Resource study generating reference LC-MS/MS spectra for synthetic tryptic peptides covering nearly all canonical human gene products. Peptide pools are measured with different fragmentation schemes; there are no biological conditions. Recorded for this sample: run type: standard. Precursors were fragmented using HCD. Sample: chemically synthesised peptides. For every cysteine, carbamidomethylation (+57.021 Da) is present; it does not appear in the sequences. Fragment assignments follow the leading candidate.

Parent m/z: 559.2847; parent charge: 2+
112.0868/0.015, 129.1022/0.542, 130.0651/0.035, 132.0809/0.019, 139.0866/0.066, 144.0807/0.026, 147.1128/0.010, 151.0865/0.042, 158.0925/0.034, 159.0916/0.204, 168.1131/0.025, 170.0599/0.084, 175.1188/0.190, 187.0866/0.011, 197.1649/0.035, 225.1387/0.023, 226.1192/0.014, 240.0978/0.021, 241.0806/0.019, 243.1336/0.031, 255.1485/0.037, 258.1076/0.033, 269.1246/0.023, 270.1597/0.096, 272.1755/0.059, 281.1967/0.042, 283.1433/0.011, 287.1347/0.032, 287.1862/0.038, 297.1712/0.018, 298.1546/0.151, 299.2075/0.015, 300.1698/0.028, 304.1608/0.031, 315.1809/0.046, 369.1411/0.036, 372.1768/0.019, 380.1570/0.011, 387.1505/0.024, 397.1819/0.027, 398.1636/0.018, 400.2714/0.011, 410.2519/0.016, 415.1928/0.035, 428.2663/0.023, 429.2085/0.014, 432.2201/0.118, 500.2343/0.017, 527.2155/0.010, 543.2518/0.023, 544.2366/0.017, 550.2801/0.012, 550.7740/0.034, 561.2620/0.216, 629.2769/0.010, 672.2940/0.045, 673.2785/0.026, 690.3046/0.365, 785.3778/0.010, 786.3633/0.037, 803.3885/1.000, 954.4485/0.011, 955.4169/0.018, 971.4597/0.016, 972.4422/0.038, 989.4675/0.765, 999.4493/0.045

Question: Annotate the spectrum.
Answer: [(175.1188, "y1 +R"), (304.1608, "y2 +E"), (432.2201, "y3 +Q"), (561.2620, "y4 +E"), (690.3046, "y5 +E"), (803.3885, "y6 +L"), (989.4675, "y7 +W"), (315.1809, "b2 +KW"), (428.2663, "b3 +L"), (158.0925, "y1-NH3"), (287.1347, "y2-NH3"), (415.1928, "y3-NH3"), (543.2518, "y4-H2O"), (544.2366, "y4-NH3"), (672.2940, "y5-H2O"), (673.2785, "y5-NH3"), (785.3778, "y6-H2O"), (786.3633, "y6-NH3"), (971.4597, "y7-H2O"), (972.4422, "y7-NH3"), (297.1712, "b2-H2O"), (298.1546, "b2-NH3"), (410.2519, "b3-H2O"), (287.1862, "a2"), (400.2714, "a3"), (550.2801, "precursor-H2O++"), (550.7740, "precursor-NH3++"), (240.0978, "int. EQ-H2O"), (243.1336, "int. LE"), (258.1076, "int. EQ"), (272.1755, "int. WL-CO"), (300.1698, "int. WL"), (369.1411, "int. EEQ-H2O"), (372.1768, "int. LEE"), (387.1505, "int. EEQ"), (500.2343, "int. LEEQ"), (112.0868, "imm(R-NH3)"), (159.0916, "imm(W)")]

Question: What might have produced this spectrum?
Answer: KWLEEQER (very strong)

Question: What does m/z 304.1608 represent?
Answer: The ion y2 accounts for m/z 304.1608: the last 2 residues (ER), charge 1+.

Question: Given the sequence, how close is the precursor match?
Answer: The computed m/z is 559.2855; the error is therefore -1.4 ppm.

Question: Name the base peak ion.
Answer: m/z 803.3885: y6, the last 6 residues (LEEQER), charge 1+.

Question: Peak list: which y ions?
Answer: y1, y2, y3, y4, y5, y6 and y7.